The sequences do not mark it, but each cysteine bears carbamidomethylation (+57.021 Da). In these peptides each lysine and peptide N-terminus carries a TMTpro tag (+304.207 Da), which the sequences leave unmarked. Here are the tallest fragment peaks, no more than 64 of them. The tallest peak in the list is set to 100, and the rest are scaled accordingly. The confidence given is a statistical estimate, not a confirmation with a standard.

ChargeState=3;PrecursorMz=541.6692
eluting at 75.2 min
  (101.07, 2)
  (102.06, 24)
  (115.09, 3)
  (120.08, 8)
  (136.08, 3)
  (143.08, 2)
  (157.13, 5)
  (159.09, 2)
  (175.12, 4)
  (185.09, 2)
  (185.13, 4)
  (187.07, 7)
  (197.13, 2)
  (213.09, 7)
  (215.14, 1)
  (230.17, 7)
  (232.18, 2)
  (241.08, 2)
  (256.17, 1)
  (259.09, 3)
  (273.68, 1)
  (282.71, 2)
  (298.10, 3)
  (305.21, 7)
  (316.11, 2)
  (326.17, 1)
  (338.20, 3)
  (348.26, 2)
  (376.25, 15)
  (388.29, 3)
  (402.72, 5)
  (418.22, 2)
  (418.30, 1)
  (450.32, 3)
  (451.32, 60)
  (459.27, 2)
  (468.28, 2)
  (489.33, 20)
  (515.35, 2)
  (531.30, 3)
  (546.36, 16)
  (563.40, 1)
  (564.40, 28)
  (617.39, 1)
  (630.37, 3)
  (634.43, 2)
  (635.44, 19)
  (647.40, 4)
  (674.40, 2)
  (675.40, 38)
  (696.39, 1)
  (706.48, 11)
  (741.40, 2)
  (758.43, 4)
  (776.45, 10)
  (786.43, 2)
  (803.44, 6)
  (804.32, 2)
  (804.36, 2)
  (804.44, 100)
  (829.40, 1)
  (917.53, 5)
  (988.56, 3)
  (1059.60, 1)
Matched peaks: 102.06 = imm(E), 115.09 = int(AA-28), 143.08 = int(AA), 157.13 = int(IA-28), 185.13 = int(IA), 187.07 = int(GE), 241.08 = int(EE-18), 256.17 = int(IAA), 259.09 = int(EE), 282.71 = y2(2+), 298.10 = int(GEE-18), 305.21 = intact tag, 316.11 = int(GEE), 348.26 = a1, 376.25 = b1, 451.32 = y1, 489.33 = b2, 546.36 = b3, 564.40 = y2, 635.44 = y3, 647.40 = a4, 675.40 = b4, 706.48 = y4, 776.45 = a5, 786.43 = b5-18, 804.44 = b5, 917.53 = b6, 988.56 = b7, 1059.60 = b8
Peptide: ALGEEIAALK
P(correct): 99%
Modified residues: only the fixed ones; Calculated mass: 1621.9900 Da; Precursor mass error: -2.6 ppm; Bonds covered: 9 of 9; Neutral mass: 1621.986 Da; Order not shown by the fragments: none

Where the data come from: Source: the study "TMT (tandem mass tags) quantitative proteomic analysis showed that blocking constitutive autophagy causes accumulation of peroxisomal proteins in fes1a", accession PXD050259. Biological source: Arabidopsis thaliana. Proteins were subjected to digestion with trypsin. Measured on Q Exactive HF (HCD).